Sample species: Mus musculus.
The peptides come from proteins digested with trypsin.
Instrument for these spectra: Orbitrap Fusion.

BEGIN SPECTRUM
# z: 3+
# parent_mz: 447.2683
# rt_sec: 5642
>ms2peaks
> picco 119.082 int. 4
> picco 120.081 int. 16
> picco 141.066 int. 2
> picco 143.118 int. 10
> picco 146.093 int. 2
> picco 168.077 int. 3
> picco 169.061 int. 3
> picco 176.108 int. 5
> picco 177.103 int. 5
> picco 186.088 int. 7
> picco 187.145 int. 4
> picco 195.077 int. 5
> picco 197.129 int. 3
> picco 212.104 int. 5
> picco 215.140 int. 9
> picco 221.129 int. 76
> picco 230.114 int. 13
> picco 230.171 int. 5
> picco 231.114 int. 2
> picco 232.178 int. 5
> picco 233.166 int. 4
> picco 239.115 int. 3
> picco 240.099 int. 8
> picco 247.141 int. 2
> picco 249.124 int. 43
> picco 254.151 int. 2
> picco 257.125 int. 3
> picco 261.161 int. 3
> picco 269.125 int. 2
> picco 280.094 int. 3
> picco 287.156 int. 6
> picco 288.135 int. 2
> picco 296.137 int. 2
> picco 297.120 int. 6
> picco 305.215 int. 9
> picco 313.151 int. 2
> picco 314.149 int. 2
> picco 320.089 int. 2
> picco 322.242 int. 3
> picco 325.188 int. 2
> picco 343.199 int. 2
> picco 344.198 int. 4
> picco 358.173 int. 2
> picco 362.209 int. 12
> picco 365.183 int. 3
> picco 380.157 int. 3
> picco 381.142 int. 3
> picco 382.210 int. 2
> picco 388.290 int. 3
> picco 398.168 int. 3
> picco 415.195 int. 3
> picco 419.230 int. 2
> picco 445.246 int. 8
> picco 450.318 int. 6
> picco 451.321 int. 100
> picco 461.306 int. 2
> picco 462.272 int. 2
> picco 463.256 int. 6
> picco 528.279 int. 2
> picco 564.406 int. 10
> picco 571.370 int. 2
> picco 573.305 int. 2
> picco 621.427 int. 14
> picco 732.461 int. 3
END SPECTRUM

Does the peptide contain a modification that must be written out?
Yes. What should be reported: a TMTpro tag on K9.

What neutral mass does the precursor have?
The calculation (m/z − 1.00728) × 3 returns 1338.783 Da.

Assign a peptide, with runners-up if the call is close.
TFITQQGIK[TMTpro]
P(correct): 0.99

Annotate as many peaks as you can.
  451.321 y1
  564.406 y2
  621.427 y3
  249.124 b2
  362.209 b3
  463.256 b4
  732.461 y4-NH3
  231.114 b2-H2O
  344.198 b3-H2O
  445.246 b4-H2O
  573.305 b5-H2O
  221.129 a2
  186.088 int QG
  187.145 int IT-CO
  197.129 int IT-H2O
  212.104 int TQ-H2O
  215.140 int IT
  230.114 int TQ
  233.166 int FI-CO
  257.125 int QQ
  261.161 int FI
  314.149 int QQG
  325.188 int ITQ-H2O
  343.199 int ITQ
  358.173 int TQQ
  415.195 int TQQG
  120.081 imm F
  305.215 tag ion

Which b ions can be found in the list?
b2, b3 and b4.